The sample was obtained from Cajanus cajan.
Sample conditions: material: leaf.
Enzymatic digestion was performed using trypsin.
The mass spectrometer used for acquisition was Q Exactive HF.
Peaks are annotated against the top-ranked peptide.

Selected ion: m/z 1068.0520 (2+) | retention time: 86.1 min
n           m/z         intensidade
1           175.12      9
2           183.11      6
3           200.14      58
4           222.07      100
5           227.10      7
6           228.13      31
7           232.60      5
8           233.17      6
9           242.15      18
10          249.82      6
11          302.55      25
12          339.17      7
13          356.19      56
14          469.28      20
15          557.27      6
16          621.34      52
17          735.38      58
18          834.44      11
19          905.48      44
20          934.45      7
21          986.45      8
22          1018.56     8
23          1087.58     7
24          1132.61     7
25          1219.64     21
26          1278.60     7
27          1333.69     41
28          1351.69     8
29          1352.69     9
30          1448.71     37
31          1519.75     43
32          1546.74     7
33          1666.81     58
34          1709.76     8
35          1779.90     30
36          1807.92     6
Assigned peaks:
| m/z | ion |
|---|---|
| 1666.81 | y15 |
| 735.38 | y6 |
| 200.14 | a2 |
| 356.19 | b3 |
| 621.34 | y5 |
| 905.48 | y8 |
| 1519.75 | y14 |
| 1333.69 | y12 |
| 1448.71 | y13 |
| 228.13 | b2 |
| 1779.90 | y16 |
| 1219.64 | y11 |
| 469.28 | b4 |
| 242.15 | internal-IQ |
| 834.44 | y7 |
| 175.12 | y1 |
| 1018.56 | y9 |
| 986.45 | b9-NH3 |
| 339.17 | b3-NH3 |
| 1132.61 | y10 |
First choice: NIQIFADNSNLAVNPSYVR - confident, 99%
Modified residues: none
Formula: C94H147N27O30
Monoisotopic mass: 2134.0807 Da
Taxon: Cajanus cajan